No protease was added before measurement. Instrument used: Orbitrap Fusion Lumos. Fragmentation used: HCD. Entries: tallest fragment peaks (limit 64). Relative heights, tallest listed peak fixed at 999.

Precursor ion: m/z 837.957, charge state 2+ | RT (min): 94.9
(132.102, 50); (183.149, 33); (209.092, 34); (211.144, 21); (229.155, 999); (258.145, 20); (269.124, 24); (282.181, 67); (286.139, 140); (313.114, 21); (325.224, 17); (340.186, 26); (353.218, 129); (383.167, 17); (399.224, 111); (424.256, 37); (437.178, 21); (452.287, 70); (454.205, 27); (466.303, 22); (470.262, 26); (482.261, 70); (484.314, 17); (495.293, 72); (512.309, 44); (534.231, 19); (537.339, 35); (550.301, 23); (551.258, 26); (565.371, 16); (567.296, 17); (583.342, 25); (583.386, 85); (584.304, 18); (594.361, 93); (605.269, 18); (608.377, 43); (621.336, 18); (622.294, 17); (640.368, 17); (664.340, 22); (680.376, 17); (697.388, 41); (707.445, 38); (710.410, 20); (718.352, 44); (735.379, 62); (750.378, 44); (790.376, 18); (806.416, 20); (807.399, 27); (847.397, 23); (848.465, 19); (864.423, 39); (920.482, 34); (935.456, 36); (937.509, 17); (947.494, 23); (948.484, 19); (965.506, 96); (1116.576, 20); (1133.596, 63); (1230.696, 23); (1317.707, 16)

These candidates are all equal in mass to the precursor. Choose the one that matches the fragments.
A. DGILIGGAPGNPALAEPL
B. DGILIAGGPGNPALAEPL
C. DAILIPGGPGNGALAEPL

B
Matched b and y ions per candidate: 10 for A, 12 for B and 4 for C.

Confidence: confident
Peak annotations: 132.102 y1, 229.155 y2, 710.410 y7, 286.139 b3, 399.224 b4, 512.309 b5, 583.342 b6, 640.368 b7, 697.388 b8, 965.506 b11, 1133.596 b13, 1317.707 b15, 211.144 y2-H2O, 340.186 y3-H2O, 947.494 b11-H2O, 948.484 b11-NH3, 1116.576 b13-NH3, 258.145 a3, 484.314 a5, 937.509 a11, 269.124 PGN internal, 282.181 PAL internal, 353.218 PALA internal, 482.261 PALAE internal, 550.301 PGNPAL internal